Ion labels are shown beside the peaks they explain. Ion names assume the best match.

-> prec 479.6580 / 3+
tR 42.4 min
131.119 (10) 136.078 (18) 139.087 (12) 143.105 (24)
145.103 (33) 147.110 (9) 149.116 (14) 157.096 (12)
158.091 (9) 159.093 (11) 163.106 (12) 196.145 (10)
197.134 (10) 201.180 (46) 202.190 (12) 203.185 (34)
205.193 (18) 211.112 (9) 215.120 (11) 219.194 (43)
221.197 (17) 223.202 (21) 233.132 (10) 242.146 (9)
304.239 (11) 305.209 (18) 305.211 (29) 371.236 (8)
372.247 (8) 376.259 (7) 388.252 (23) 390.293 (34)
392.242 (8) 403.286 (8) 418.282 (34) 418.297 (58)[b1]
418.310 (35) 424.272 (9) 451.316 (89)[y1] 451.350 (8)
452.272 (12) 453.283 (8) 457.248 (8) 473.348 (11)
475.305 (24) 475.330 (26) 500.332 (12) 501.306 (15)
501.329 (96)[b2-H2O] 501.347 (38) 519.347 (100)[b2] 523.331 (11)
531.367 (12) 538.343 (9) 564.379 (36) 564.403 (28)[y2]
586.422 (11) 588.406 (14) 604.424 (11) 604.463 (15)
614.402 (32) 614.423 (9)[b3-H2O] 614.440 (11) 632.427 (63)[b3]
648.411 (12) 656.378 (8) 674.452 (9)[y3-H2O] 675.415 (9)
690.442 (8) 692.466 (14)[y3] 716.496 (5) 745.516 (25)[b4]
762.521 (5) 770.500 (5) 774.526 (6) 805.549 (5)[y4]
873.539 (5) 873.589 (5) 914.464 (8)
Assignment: (+304.21)-LTLLQLK(+304.21) (0.98)
Elemental formula: C53[13C]14H121N15[15N]2O16
Monoisotopic mass: 1435.9588 Da
Backbone bonds with an ion: 6 of 6
Protein match: Phospholipase B-like (PLBD2, A0ABI7XRM0)
Location: 184-190
Species: Felis catus
Order not shown by the fragments: none

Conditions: Taxonomy: Felis catus. The sample: time: 7 days post-infection. Digestion: trypsin. Measurements were performed with TripleTOF 5600 as the instrument.